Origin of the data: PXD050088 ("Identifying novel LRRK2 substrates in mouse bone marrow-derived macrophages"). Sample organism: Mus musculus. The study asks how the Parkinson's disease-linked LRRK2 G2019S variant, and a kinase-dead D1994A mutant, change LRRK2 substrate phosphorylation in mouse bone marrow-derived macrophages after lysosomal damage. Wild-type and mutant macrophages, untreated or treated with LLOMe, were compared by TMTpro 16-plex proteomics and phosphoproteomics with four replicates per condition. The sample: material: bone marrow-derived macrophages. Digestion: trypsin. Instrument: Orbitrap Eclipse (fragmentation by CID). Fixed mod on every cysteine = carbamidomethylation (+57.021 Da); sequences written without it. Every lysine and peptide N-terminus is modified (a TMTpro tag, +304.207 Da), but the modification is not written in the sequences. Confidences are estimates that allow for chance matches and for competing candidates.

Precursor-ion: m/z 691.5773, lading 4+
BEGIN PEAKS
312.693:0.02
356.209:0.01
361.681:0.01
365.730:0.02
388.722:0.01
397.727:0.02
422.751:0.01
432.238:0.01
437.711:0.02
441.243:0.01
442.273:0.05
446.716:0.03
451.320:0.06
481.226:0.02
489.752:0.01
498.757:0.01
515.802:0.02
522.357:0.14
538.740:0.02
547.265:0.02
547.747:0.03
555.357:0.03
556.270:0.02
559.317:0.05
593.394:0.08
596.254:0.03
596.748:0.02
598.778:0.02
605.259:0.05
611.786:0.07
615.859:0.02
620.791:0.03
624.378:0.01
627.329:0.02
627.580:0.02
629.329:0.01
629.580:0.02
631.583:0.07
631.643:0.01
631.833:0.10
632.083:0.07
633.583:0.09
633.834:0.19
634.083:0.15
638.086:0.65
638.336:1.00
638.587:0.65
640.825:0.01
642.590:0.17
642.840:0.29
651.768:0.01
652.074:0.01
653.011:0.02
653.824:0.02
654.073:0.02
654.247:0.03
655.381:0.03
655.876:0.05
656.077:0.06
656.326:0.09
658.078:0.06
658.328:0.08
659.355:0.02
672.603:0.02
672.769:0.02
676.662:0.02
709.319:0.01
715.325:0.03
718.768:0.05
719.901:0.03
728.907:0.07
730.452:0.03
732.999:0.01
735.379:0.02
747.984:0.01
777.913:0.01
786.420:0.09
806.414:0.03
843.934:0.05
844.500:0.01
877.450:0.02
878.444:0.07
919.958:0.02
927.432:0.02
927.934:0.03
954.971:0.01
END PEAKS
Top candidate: HLS(+79.97)STS(+79.97)DDEPLSSVNHAAK, 50%; or HLS(+79.97)ST(+79.97)SDDEPLSSVNHAAK, 20%; or HLS(+79.97)S(+79.97)TSDDEPLSSVNHAAK, 15%; or HLSS(+79.97)TS(+79.97)DDEPLSSVNHAAK, 5%
Localization is not certain.
Protein match: Cap-specific mRNA (nucleoside-2'-O-)-methyltransferase 1 (Cmtr1, Q9DBC3) | Neutral mass: 2762.280 Da
Labelled peaks (first sequence): b3-H3PO4 2+ 312.693, b4-H3PO4 2+ 356.209, b3 2+ 361.681, y4 2+ 365.730, y5 2+ 422.751, b1 442.273, b5-H2O 2+ 446.716, y1 451.320, y7 2+ 515.802, y2 522.357, b7-H3PO4 2+ 547.747, b2 555.357, y8 2+ 559.317, y3 593.394, b8-H3PO4 2+ 605.259, y9 2+ 615.859, b3-H3PO4 624.378, b8 2+ 654.247, y10-H2O 2+ 655.381, y10-NH3 2+ 655.876, b9 2+ 718.768, y11-H2O 2+ 719.901, y11 2+ 728.907, y4 730.452, b17 3+ 747.984, y12-NH3 2+ 777.913, y12 2+ 786.420, y13 2+ 843.934, y5 844.500, y14-H3PO4 2+ 878.444, y14 2+ 927.432, y14 2+ iso1 927.934